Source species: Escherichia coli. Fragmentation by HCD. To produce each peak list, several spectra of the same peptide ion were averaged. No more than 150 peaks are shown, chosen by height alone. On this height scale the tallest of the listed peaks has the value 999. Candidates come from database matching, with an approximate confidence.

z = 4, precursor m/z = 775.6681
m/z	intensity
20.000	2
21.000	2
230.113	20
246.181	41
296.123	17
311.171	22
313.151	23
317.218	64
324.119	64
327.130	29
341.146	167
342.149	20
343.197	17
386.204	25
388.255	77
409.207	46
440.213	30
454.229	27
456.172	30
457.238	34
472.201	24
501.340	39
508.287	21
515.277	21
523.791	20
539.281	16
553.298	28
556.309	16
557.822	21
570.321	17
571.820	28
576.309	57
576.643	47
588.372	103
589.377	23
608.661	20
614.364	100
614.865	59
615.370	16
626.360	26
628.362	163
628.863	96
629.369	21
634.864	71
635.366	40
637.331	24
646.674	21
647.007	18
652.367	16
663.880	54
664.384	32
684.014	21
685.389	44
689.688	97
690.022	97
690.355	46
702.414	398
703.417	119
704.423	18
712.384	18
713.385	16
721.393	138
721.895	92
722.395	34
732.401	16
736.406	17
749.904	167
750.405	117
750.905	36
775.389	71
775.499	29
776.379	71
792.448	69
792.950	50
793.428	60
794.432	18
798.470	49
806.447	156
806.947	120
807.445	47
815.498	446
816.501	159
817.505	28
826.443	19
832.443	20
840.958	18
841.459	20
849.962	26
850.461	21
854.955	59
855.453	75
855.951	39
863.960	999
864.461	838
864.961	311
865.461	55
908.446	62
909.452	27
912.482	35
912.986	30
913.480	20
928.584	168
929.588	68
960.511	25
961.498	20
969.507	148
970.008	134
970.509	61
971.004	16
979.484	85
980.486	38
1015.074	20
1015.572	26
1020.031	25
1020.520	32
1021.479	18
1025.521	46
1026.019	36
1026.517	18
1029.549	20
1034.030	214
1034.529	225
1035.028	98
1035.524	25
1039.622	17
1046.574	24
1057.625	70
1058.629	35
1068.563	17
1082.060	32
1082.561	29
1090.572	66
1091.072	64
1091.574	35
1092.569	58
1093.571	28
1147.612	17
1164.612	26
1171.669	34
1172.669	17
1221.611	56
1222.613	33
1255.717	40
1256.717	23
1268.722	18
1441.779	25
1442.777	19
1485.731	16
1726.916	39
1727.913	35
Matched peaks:
* 246.181 = y2
* 317.218 = y3
* 327.130 = DPN internal
* 341.146 = PNE internal
* 342.149 = PNE internal iso1
* 343.197 = y7-17(2+)
* 386.204 = NSLA internal
* 388.255 = y4
* 440.213 = IDPN internal
* 454.229 = PNEL internal
* 456.172 = DPNE internal
* 501.340 = y5
* 539.281 = b8(2+)
* 588.372 = y6
* 589.377 = y6 iso1
* 634.864 = y12(2+)
* 635.366 = y12(2+) iso1
* 652.367 = b10(2+)
* 685.389 = y7-17
* 702.414 = y7
* 703.417 = y7 iso1
* 704.423 = y7 iso2
* 798.470 = y8-17
* 815.498 = y8
* 816.501 = y8 iso1
* 817.505 = y8 iso2
* 928.584 = y9
* 929.588 = y9 iso1
* 1039.622 = y10-18
* 1057.625 = y10
* 1058.629 = y10 iso1
* 1068.563 = y20-18(2+)
* 1171.669 = y11
* 1172.669 = y11 iso1
* 1268.722 = y12
Candidate: KLQQYREMLIAD[+57.0215]GIDPNELLNSLAAVK, 40% or KLQQYREMLIADGID[+57.0215]PNELLNSLAAVK, 40% or KLQQYREM[+57.0215]LIADGIDPNELLNSLAAVK, 10% or [+57.0215]-KLQQYREMLIADGIDPNELLNSLAAVK, 5%
Localization is not certain.
Protein: DNA-binding protein H-NS (hns, P0ACF8) | Residues: 57-83 | Species: Escherichia coli